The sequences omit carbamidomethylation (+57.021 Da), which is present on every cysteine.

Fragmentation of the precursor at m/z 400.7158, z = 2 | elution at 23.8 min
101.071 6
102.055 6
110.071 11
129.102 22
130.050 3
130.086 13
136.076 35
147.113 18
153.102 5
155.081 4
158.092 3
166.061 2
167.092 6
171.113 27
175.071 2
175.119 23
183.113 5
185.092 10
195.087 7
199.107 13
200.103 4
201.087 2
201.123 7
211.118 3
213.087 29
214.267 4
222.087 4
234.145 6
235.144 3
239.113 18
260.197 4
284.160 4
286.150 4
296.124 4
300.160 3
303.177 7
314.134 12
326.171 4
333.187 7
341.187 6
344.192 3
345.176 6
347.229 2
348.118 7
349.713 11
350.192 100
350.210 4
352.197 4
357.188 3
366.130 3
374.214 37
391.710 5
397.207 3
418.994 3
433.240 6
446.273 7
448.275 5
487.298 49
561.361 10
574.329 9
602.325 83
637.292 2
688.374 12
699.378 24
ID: TPDIAQR - 0.99
Modified residues: none
Cleavages seen: 6 of 6
Taxon: Mus musculus
Observed mass: 799.417 Da
Residues whose order the peaks leave open: none
Peak assignments:
y1 175.12
y2 303.18
y3 374.21
y4 487.30
y5 602.33
y6 699.38
y6^2+ 350.19
b2 199.11
b3 314.13
y1-17 158.09
y2-17 286.15
y3-17 357.19
y6-18^2+ 341.19
b3-18 296.12
a2 171.11
prec-18^2+ 391.71
int(PD-28) 185.09
int(AQ) 200.10
int(PD) 213.09
int(PDI) 326.17
int(PDIA) 397.21
immonium Q 101.07

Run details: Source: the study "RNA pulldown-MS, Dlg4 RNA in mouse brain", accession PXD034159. Taxonomy: Mus musculus. Experimental condition: material: brain lysate; extract: RNA pulldown eluate (biotin elution). Proteins were cut into peptides with trypsin. Source instrument: Q Exactive HF.